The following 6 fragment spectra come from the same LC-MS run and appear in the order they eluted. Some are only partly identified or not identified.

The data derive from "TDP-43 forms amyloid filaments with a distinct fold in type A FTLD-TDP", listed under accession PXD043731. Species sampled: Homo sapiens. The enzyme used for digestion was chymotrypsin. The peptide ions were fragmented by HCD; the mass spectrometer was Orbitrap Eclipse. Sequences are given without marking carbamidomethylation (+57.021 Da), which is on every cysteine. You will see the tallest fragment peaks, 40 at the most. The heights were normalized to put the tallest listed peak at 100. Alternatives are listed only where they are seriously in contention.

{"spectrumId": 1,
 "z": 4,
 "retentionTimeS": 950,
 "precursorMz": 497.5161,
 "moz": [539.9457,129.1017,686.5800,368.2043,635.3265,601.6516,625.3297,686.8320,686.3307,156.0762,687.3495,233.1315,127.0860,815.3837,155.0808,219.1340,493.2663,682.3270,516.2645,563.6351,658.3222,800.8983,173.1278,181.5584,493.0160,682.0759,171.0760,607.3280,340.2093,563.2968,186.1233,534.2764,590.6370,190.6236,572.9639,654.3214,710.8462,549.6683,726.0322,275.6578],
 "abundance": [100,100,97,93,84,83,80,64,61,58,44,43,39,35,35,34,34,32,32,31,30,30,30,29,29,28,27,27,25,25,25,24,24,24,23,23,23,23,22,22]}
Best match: SIRRTNSSEQERTGLPR (45%)
Interpreted peaks: 173.1278 -> a2 | 493.0160 -> prec-H2O^4 | 493.2663 -> prec-NH3^4 | 516.2645 -> b9^2 | 534.2764 -> y9-H2O^2 | 687.3495 -> y12^2

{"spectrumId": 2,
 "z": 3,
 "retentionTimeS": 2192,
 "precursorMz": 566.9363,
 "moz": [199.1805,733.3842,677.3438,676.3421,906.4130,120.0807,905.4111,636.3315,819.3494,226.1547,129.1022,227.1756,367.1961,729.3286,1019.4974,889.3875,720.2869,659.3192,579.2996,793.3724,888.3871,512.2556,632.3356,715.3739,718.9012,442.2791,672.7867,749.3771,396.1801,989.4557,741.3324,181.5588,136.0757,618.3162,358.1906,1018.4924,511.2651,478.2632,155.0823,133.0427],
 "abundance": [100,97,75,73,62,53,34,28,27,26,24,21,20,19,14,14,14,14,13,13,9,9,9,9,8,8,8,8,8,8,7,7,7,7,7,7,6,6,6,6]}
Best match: GMCKENVFPGTTTRT (90%)
Precursor error: +0.3 ppm | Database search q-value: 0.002 | Source protein: Protein kinase C gamma type (PRKCG, P05129) | Order not fixed by the main ion series: G1-N6, G10-T11, T12-T15
Interpreted peaks: 120.0807 -> imm(F) | 133.0427 -> imm(C(cam)) | 358.1906 -> y7-H2O^2 | 367.1961 -> y7^2 | 478.2632 -> y4 | 618.3162 -> y6-H2O | 636.3315 -> y6 | 715.3739 -> y7-H2O | 720.2869 -> b6 | 733.3842 -> y7 | 819.3494 -> b7

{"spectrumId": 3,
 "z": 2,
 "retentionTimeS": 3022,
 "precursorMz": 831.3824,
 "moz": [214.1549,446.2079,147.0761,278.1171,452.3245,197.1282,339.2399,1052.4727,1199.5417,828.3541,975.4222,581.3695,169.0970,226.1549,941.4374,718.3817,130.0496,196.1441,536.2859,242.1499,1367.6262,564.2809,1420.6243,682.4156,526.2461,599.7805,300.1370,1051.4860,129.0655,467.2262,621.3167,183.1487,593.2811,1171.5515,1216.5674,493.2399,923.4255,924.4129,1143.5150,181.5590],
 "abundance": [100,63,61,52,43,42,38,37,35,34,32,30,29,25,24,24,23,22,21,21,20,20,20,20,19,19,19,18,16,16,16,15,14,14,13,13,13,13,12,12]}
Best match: QITDTTGSHQFPAMQ (90%)
Precursor error: -0.8 ppm | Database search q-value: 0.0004 | Order not fixed by the main ion series: Q1-I2, T3-H9, P12-A13
Interpreted peaks: 129.0655 -> y1-H2O | 130.0496 -> y1-NH3 | 147.0761 -> y1 | 169.0970 -> internal PA | 214.1549 -> a2 | 242.1499 -> b2 | 278.1171 -> y2 | 300.1370 -> internal PAM | 446.2079 -> y4 | 526.2461 -> b10-H2O^2 | 593.2811 -> y5 | 599.7805 -> b11-H2O^2 | 923.4255 -> b9-H2O | 924.4129 -> b9-NH3 | 941.4374 -> b9 | 1051.4860 -> b10-H2O | 1052.4727 -> b10-NH3 | 1199.5417 -> b11-NH3 | 1216.5674 -> b11 | 1367.6262 -> b13-NH3 | 1420.6243 -> y13

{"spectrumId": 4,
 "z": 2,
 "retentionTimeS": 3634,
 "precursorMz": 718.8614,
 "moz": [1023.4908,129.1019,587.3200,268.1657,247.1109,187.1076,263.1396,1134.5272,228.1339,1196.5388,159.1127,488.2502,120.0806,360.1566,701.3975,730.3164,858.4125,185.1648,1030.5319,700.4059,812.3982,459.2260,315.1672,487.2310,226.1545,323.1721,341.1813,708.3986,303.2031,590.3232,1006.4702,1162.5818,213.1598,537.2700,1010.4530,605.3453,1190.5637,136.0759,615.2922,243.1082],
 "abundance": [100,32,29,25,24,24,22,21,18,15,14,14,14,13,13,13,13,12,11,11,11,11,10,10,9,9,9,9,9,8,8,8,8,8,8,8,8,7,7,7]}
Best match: VSVQPNFQQDKF (90%)
Precursor error: -0.9 ppm | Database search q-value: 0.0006 | Source protein: Prostaglandin-H2 D-isomerase (PTGDS, P41222) | Order not fixed by the main ion series: V1-S2, V3-Q4, P5-N6, F7-Q8, Q9-F12
Interpreted peaks: 120.0806 -> imm(F) | 159.1127 -> a2 | 187.1076 -> b2 | 268.1657 -> b3-H2O | 315.1672 -> internal SVQ | 487.2310 -> internal QPNF | 537.2700 -> y4 | 615.2922 -> internal PNFQQ | 730.3164 -> internal PNFQQD | 812.3982 -> y6 | 1006.4702 -> y8-NH3 | 1023.4908 -> y8 | 1134.5272 -> y9-NH3

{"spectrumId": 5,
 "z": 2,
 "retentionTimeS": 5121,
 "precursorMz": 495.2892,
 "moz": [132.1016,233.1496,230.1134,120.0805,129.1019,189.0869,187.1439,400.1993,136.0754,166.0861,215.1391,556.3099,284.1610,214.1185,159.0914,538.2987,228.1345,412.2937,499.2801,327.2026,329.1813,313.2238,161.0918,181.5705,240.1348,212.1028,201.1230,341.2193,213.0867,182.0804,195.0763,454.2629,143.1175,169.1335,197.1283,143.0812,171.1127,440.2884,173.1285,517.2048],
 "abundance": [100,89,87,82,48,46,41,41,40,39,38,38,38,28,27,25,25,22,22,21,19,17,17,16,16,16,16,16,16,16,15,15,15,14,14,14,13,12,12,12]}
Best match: TQVGLGISTL selected as M+1 (99%)
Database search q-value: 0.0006 | Source protein: Heme A synthase COX15 (COX15, Q7KZN9) | Order not fixed by the main ion series: T1-Q2, G4-G6, I7-S8
Interpreted peaks: 132.1016 -> y1 | 212.1028 -> b2-H2O | 213.0867 -> b2-NH3 | 215.1391 -> y2-H2O | 228.1345 -> internal GLG | 230.1134 -> b2 | 233.1496 -> y2 | 327.2026 -> internal VGLG | 329.1813 -> b3 | 341.2193 -> internal GLGI | 538.2987 -> b6-H2O | 556.3099 -> b6

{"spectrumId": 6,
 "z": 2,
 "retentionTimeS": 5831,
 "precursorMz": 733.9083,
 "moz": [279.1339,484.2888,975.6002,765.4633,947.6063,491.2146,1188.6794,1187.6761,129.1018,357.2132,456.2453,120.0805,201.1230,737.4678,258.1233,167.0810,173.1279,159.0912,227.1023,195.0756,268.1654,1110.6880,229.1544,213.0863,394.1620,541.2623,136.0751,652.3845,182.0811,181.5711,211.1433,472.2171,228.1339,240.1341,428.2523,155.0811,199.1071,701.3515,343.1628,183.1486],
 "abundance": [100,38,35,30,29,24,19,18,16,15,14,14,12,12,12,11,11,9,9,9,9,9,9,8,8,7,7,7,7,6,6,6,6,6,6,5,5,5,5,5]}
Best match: RVLDPAIPIPDPY selected as M+1 (99%)
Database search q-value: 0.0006 | Source protein: Laminin subunit beta-2 (LAMB2, P55268) | Order not fixed by the main ion series: R1-D4, P5-A6, P8-I9
Interpreted peaks: 136.0751 -> imm(Y) | 182.0811 -> y1 | 183.1486 -> internal IP-CO | 211.1433 -> internal IP | 213.0863 -> internal DP | 279.1339 -> y2 | 394.1620 -> y3 | 484.2888 -> b4 | 491.2146 -> y4 | 652.3845 -> b6 | 701.3515 -> y6 | 737.4678 -> a7 | 765.4633 -> b7 | 947.6063 -> a9 | 975.6002 -> b9 | 1187.6761 -> b11 | 1188.6794 -> b11 M+1